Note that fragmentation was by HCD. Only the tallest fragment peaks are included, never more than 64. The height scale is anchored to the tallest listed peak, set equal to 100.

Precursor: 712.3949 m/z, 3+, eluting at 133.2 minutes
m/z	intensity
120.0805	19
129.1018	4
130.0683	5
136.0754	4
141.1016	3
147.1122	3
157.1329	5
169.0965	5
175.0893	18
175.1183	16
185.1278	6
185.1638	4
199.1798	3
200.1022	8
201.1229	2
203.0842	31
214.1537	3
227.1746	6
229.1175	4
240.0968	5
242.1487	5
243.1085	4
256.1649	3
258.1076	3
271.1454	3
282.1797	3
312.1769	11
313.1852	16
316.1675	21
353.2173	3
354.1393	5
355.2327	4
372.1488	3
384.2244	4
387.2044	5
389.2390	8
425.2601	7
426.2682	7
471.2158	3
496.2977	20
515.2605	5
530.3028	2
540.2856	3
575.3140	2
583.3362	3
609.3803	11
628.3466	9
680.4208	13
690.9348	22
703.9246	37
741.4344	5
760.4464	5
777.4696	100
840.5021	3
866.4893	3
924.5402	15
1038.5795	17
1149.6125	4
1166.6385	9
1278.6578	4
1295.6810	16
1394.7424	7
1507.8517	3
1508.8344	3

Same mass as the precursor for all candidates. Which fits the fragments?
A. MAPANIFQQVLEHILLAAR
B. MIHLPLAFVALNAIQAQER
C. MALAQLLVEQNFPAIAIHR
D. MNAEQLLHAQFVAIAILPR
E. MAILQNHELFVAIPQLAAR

Candidate C: MALAQLLVEQNFPAIAIHR.

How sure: 99%
Assignments: 120.0805 = Imm-F, 141.1016 = PA-CO internal, 157.1329 = AL-CO internal, 169.0965 = PA internal, 175.0893 = a_2, 175.1183 = y_1, 185.1278 = AL internal, 199.1798 = LL-CO internal, 200.1022 = AQ internal, 201.1229 = VE-CO internal, 203.0842 = b_2, 214.1537 = QL-CO internal, 227.1746 = LL internal, 229.1175 = VE internal, 240.0968 = EQ-H2O internal, 242.1487 = QL internal, 243.1085 = QN internal, 256.1649 = ALA internal, 258.1076 = EQ internal, 282.1797 = PAI internal, 312.1769 = y_2, 313.1852 = LAQ internal, 316.1675 = b_3, 353.2173 = PAIA internal, 354.1393 = EQN-H2O internal, 355.2327 = QLL internal, 372.1488 = EQN internal, 384.2244 = ALAQ internal, 387.2044 = b_4, 389.2390 = y_7(2+), 425.2601 = y_3, 426.2682 = LAQL internal, 471.2158 = VEQN internal, 496.2977 = y_4, 515.2605 = b_5, 575.3140 = y_10-NH3(2+), 609.3803 = y_5, 628.3466 = b_6, 680.4208 = y_6, 741.4344 = b_7, 760.4464 = y_7-NH3, 777.4696 = y_7, 840.5021 = b_8, 924.5402 = y_8, 1038.5795 = y_9, 1149.6125 = y_10-NH3, 1166.6385 = y_10, 1278.6578 = y_11-NH3, 1295.6810 = y_11, 1394.7424 = y_12